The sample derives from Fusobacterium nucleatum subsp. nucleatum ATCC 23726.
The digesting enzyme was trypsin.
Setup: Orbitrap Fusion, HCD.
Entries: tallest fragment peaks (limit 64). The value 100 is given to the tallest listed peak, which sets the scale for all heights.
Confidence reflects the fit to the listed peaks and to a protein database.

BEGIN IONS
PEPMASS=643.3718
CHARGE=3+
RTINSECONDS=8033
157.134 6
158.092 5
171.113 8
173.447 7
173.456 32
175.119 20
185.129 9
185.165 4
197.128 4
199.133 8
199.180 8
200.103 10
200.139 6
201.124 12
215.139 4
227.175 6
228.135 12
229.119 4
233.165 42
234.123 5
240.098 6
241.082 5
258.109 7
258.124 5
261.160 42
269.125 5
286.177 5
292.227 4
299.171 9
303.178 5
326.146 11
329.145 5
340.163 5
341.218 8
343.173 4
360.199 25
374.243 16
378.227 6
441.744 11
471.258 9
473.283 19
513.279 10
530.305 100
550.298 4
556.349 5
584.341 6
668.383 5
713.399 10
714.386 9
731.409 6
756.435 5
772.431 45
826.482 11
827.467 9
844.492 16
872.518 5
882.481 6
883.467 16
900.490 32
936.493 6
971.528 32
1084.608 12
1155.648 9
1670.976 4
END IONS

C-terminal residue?
It is arginine (R).

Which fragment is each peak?
175.119 y1 +R, 303.178 y2 +Q, 360.199 y3 +G, 473.283 y4 +L, 530.305 y5 +G, 772.431 y7 +EI, 900.490 y8 +Q, 971.528 y9 +A, 1084.608 y10 +L, 1155.648 y11 +A, 261.160 b2 +LF, 374.243 b3 +I, 844.492 b8, 158.092 y1-NH3, 343.173 y3-NH3, 513.279 y5-NH3, 882.481 y8-H2O, 883.467 y8-NH3, 441.744 y8-H2O²⁺, 584.341 b5-NH3, 756.435 b7-NH3, 826.482 b8-H2O, 827.467 b8-NH3, 233.165 a2, 157.134 internal AL-CO, 171.113 internal IG, 185.129 internal AL, 199.180 internal II-CO, 200.103 internal AQ, 200.139 internal IN-CO, 227.175 internal II, 228.135 internal IN, 240.098 internal QE-H2O, 258.109 internal QE, 286.177 internal TAL, 299.171 internal INA, 329.145 internal AQE, 341.218 internal IIN

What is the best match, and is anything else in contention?
LFIINATALAQEIGLGQR - 0.99

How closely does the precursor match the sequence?
The deviation from the calculated m/z of 643.3703 is +2.3 ppm.

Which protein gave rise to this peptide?
Pyruvate:ferredoxin (Flavodoxin) oxidoreductase (nifJ, A0A3P1VZP4), residues 539 to 556; it is shared, with other genes numbering 1.